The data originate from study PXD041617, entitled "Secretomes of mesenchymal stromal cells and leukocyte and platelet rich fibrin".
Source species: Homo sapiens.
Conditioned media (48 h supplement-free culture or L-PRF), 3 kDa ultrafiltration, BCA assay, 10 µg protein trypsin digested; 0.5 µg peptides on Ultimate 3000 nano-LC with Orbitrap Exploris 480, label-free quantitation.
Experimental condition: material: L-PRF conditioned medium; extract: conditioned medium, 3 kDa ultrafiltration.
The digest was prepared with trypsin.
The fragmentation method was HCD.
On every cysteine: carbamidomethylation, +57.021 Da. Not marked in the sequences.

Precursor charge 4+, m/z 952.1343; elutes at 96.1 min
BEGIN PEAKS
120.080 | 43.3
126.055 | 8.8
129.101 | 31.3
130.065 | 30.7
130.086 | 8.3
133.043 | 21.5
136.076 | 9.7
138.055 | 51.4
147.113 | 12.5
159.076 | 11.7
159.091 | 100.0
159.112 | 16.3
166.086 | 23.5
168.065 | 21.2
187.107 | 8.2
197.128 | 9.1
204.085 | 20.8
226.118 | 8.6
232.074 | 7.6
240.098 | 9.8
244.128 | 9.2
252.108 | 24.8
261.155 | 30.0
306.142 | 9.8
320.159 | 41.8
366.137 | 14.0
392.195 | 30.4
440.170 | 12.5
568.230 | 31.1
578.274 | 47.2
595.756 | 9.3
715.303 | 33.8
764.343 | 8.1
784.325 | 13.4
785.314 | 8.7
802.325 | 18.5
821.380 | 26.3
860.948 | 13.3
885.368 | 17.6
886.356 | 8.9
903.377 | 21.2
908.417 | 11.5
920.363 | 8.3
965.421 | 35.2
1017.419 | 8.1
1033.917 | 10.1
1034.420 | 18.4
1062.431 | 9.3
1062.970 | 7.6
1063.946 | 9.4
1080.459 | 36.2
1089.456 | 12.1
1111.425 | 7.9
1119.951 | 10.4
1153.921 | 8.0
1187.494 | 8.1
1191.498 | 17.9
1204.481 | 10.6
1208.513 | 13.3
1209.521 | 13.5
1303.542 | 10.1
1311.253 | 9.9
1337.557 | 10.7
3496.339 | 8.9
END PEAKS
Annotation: 147.113 y1; 261.155 y2; 392.195 y3; 578.274 y4; 764.343 y5; 821.380 y6; 908.417 y7; 965.421 y8; 1080.459 y9; 1208.513 y10; 1337.557 y11; 252.108 b2; 440.170 b4; 568.230 b5; 715.303 b6; 802.325 b7; 903.377 b8; 1089.456 b9; 1204.481 b10; 1033.917 b17^2; 1062.431 b18^2; 129.101 y1-H2O; 130.086 y1-NH3; 244.128 y2-NH3; 1191.498 y10-NH3; 595.756 y10-H2O^2; 1063.946 y18-NH3^2; 784.325 b7-H2O; 785.314 b7-NH3; 885.368 b8-H2O; 886.356 b8-NH3; 232.074 int(CA); 120.080 F immonium; 133.043 C(cam) immonium; 159.091 W immonium; 1034.420 b17^2 13C; 1209.521 y10 13C
Rank 1: HNGMQFSTWDNDNDKFEGNCAEQDGSGWWMNK (prob. 0.99)
Modifications: only the fixed ones
Elemental formula: C161H221N47O56S3
Calculated mass: 3804.5052 Da
Precursor mass error: +0.7 ppm
Explained intensity: 66%
From protein: Fibrinogen gamma chain (FGG, P02679)
Protein positions: 333-364
Specificity: one end was not made by the enzyme
Stretches of unproven order: H1-N2, G3-M4, N11-E17, N19-A21